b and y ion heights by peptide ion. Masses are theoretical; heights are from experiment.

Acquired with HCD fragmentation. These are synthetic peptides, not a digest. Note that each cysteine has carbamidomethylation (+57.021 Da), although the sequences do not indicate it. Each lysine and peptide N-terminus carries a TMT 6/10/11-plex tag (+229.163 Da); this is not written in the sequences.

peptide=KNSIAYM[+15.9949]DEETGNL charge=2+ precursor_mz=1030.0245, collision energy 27
• 246.145   4 "y2"
• 303.166   2 "y3"
• 404.214   10 "y4"
• 533.257   6 "y5"
• 587.428   9 "b1"
• 641.865   11 "b7(2+)"
• 662.299   4 "y6"
• 699.379   67 "b8(2+)"
• 701.471   6 "b2"
• 763.900   32 "b9(2+)"
• 777.326   2 "y7"
• 788.503   5 "b3"
• 828.421   81 "b10(2+)"
• 878.945   77 "b11(2+)"
• 901.587   25 "b4"
• 907.456   33 "b12(2+)"
• 924.362   4 "y8"
• 964.477   100 "b13(2+)"
• 972.624   24 "b5"
• 1087.425   5 "y9"
• 1135.688   14 "b6"
• 1158.462   4 "y10"
• 1282.723   6 "b7"
• 1397.750   5 "b8"
• 1526.792   3 "b9"
• 1655.835   5 "b10"

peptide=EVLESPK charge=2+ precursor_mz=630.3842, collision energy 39
• 359.213   100 "b1"
• 376.276   37 "y1"
• 458.281   55 "b2"
• 473.328   77 "y2"
• 560.361   24 "y3"
• 571.365   36 "b3"
• 689.403   15 "y4"
• 700.408   43 "b4"
• 787.440   19 "b5"
• 802.487   14 "y5"
• 901.556   5 "y6"

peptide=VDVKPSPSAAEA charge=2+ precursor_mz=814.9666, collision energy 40
• 329.239   29 "b1"
• 444.266   100 "b2"
• 542.842   37 "b6(2+)"
• 543.334   47 "b3"
• 545.257   17 "y6"
• 591.368   5 "b7(2+)"
• 634.884   56 "b8(2+)"
• 670.403   45 "b9(2+)"
• 705.922   32 "b10(2+)"
• 729.341   11 "y8"
• 770.443   11 "b11(2+)"
• 900.592   16 "b4"
• 1084.677   4 "b6"
• 1086.599   7 "y9"
• 1185.668   5 "y10"

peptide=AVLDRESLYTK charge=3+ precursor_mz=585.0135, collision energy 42
• 301.207   84 "b1"
• 320.697   2 "y3(2+)"
• 376.276   85 "y1"
• 392.748   32 "b5(2+)"
• 400.276   78 "b2"
• 457.269   10 "b6(2+)"
• 477.323   100 "y2"
• 485.276   3 "y6(2+)"
• 500.785   11 "b7(2+)"
• 513.360   43 "b3"
• 557.327   8 "b8(2+)"
• 563.327   48 "y7(2+)"
• 620.840   4 "y8(2+)"
• 628.387   59 "b4"
• 638.859   8 "b9(2+)"
• 640.387   66 "y3"
• 677.382   6 "y9(2+)"
• 689.382   6 "b10(2+)"
• 726.917   9 "y10(2+)"
• 753.471   15 "y4"
• 840.503   17 "y5"
• 913.530   2 "b6"
• 969.545   15 "y6"
• 1000.562   2 "b7"
• 1113.646   2 "b8"
• 1240.673   2 "y8"